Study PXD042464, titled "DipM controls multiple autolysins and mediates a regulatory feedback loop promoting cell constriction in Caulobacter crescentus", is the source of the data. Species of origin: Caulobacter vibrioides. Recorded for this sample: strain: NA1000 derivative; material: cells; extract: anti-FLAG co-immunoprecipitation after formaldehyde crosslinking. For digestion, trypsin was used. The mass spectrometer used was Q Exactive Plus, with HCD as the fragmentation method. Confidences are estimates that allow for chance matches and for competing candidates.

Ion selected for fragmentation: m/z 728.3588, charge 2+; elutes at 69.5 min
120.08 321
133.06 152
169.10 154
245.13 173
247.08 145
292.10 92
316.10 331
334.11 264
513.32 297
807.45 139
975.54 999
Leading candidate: MDSFPAFFPLAGR
Confidence in the match: 90%
Other possibilities: nothing close
Modifications: none
Chemical formula: C69H98N16O17S
Mass error: +1.0 ppm
Intensity explained: 92%
Cleavages seen: 5 of 12
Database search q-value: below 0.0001
Protein match: precorrin-2 dehydrogenase (CCNA_00024, A0A0H3C2J6)
Protein positions: 1-13
Neutral mass: 1454.703 Da
Order not shown by the fragments: M1-D2, P5-A6, P9-R13
Matched peaks:
120.08 321 immonium F
133.06 152 unknown
169.10 154 PA internal
245.13 173 FP internal
247.08 145 b2
292.10 92 unknown
316.10 331 b3-H2O
334.11 264 b3
513.32 297 y5
807.45 139 y7
975.54 999 y9